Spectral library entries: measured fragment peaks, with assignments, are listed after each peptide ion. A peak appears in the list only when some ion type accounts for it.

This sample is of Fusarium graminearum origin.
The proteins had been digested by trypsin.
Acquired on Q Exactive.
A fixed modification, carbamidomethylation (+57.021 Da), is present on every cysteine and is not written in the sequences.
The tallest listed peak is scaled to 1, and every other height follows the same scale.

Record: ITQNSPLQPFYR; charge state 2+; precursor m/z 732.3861
	101.072	0.286 = immonium Q
	120.081	0.029 = immonium F
	136.076	0.020 = immonium Y
	174.088	0.022 = int(NS-CO)
	175.119	0.152 = y1
	183.151	0.027 = int(PL-CO)
	187.145	0.137 = a2
	197.129	0.108 = b2-H2O
	202.083	0.051 = int(NS)
	211.144	0.017 = int(PL)
	212.104	0.031 = int(TQ-H2O)
	215.139	0.068 = b2
	217.135	0.017 = int(PF-CO)
	230.114	0.187 = int(TQ)
	242.151	0.018 = int(LQ)
	243.110	0.117 = int(QN)
	245.128	0.022 = int(PF)
	312.131	0.057 = int(QNS-H2O)
	321.155	0.032 = y2-NH3
	325.188	0.121 = b3-H2O
	326.147	0.019 = int(TQN-H2O)
	330.142	0.058 = int(QNS)
	338.182	0.066 = y2
	339.204	0.102 = int(PLQ)
	344.157	0.042 = int(TQN)
	412.221	0.025 = int(NSPL)
	431.191	0.048 = int(TQNS)
	457.242	0.028 = b4
	460.755	0.060 = y7(2+)
	485.251	0.026 = y3
	495.261	0.047 = y8-H2O(2+)
	526.267	0.018 = b5-H2O
	544.273	0.052 = b5
	565.279	0.105 = y4-NH3
	582.305	0.929 = y4
	616.315	0.100 = y10-H2O(2+)
	693.336	0.074 = y5-NH3
	710.367	0.179 = y5
	823.444	0.068 = y6
	903.470	0.044 = y7-NH3
	920.501	1.000 = y7
	989.527	0.028 = y8-H2O
	990.516	0.020 = y8-NH3
	1007.534	0.386 = y8
	1103.555	0.041 = y9-H2O
	1104.550	0.119 = y9-NH3
	1121.577	0.532 = y9
	1232.620	0.114 = y10-NH3
	1249.639	0.150 = y10
	1350.677	0.045 = y11
Probability correct: 99%